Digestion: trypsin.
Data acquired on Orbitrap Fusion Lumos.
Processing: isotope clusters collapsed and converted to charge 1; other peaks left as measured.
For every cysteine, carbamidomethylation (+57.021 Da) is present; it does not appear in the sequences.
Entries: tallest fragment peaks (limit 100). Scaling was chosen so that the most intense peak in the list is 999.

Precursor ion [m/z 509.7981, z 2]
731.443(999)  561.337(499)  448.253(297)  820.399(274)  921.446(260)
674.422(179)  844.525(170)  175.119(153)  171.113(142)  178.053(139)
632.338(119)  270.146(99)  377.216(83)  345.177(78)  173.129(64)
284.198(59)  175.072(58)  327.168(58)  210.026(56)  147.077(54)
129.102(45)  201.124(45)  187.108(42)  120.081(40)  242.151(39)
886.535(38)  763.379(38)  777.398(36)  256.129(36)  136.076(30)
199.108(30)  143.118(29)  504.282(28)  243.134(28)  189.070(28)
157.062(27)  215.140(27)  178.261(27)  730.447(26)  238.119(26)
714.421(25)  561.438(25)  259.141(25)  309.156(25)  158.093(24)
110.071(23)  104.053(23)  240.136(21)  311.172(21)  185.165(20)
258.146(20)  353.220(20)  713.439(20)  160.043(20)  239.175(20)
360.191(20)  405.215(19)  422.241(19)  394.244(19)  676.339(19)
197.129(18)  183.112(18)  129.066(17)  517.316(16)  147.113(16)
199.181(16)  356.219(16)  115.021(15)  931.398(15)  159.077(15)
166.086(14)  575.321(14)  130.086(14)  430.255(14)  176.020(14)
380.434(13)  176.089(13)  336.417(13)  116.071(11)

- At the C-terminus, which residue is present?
  Arginine, symbol R.

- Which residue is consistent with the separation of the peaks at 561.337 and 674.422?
  The gap is 113.085, which matches leucine or isoleucine (L/I), residue mass 113.084.

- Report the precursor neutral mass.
  1017.582 Da, which is the difference m/z − 1.00728 multiplied by 2.

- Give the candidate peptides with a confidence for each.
  1) SSIGLLATTR (confidence 99%)

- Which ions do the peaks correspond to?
  int IG-28 = 143.12 | a2 = 147.08 | b2-18 = 157.06 | y1-17 = 158.09 | int IG = 171.11 | int SI-28 = 173.13 | b2 = 175.07 | y1 = 175.12 | int SI-18 = 183.11 | int SI = 201.12 | int SIG-18 = 240.14 | int SIG = 258.15 | y2-17 = 259.14 | b3-18 = 270.15 | int IGL = 284.20 | b4-18 = 327.17 | b4 = 345.18 | y3-17 = 360.19 | y3 = 377.22 | y4 = 448.25 | y5 = 561.34 | y6 = 674.42 | y7-18 = 713.44 | y7-17 = 714.42 | y7 = 731.44 | y8 = 844.53

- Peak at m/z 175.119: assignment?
  That peak, m/z 175.119, is y1: the last residue (R), charge 1+.